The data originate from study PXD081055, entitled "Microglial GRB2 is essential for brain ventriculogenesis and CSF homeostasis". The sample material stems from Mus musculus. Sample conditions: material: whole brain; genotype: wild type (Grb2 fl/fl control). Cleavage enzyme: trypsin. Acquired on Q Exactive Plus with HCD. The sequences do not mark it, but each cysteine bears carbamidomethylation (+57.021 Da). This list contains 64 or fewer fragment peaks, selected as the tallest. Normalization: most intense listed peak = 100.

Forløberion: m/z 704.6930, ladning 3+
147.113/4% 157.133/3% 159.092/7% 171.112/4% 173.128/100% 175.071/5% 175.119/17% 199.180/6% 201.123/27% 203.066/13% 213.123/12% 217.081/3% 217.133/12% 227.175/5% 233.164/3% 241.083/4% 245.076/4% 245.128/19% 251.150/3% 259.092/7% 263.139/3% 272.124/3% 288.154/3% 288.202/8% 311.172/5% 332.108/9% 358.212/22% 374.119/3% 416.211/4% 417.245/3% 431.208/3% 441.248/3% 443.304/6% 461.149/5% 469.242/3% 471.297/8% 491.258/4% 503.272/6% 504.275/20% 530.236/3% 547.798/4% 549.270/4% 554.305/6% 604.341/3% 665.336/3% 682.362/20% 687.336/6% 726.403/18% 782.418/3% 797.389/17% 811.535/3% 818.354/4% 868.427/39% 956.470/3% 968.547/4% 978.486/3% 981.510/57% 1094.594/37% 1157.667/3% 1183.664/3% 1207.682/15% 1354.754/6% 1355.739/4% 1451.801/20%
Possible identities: {"SLSDEEPFLILADQHEIR": "confident, 99%"}
Molecular formula: C93H146N24O32; Calculated mass: 2111.0535 Da; Cleavages seen: 14 of 17; Protein match: Low-density lipoprotein receptor-related protein 1B (Lrp1b, Q9JI18); Protein positions: 3009-3026; Organism: Mus musculus; Observed mass: 2111.057 Da; Order taken from the database: S1-L2, D4-E6
Ion assignments: 173.128 is a2, 175.071 is int. SD-CO, 175.119 is y1, 199.180 is int. LI-CO, 201.123 is b2, 203.066 is int. SD, 217.081 is int. DE-CO, 217.133 is int. PF-CO, 227.175 is int. LI, 241.083 is int. EE-H2O, 245.076 is int. DE, 245.128 is int. PF, 259.092 is int. EE, 288.154 is b3, 288.202 is y2, 332.108 is int. SDE, 358.212 is int. PFL, 374.119 is int. DEE, 417.245 is y3, 461.149 is int. SDEE, 471.297 is int. PFLI, 491.258 is y8^2+, 547.798 is y9^2+, 554.305 is y4, 604.341 is y10^2+, 665.336 is y5-NH3, 682.362 is y5, 726.403 is y12^2+, 782.418 is y13-NH3^2+, 797.389 is y6, 868.427 is y7, 956.470 is y16^2+, 981.510 is y8, 1094.594 is y9, 1207.682 is y10, 1354.754 is y11, 1451.801 is y12